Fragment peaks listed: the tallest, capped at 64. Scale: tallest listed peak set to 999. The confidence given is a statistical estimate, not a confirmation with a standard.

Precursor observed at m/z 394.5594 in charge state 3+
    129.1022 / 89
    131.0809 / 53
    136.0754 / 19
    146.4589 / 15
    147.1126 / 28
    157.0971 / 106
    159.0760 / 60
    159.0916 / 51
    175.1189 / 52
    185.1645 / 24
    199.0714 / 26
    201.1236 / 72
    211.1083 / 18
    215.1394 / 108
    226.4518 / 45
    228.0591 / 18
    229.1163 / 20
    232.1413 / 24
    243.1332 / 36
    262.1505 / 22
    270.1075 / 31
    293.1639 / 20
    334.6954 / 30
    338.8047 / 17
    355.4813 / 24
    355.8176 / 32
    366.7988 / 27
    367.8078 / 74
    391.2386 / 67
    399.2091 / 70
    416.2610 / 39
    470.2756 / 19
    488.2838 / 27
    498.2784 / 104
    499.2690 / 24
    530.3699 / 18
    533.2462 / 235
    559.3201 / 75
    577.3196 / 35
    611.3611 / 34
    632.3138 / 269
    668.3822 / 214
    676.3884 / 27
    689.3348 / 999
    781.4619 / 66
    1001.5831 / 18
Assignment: LESALGIVHSR
Chance of being right: 0.99
Next best: none
Modified residues: none; Calculated monoisotopic mass: 1180.6564 Da; Precursor error: -0.0 ppm; Intensity explained: 24%; Bond coverage: 8 of 10; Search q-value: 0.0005; Order not fixed by the main ion series: L1-E2, S3-A4
Assignments: 175.1189 is y1; 215.1394 is a2; 243.1332 is b2; 262.1505 is y2; 334.6954 is y6^2+; 391.2386 is y7^2+; 399.2091 is y3; 470.2756 is y9^2+; 498.2784 is y4; 611.3611 is y5; 668.3822 is y6; 781.4619 is y7

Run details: Conditions of this sample: organism: Mycobacterium smegmatis; material: cell lysate immunoprecipitate; treatment: anti-FLAG pull-down; time: 12 h growth. Digestion: trypsin. Setup: orbitrap, HCD.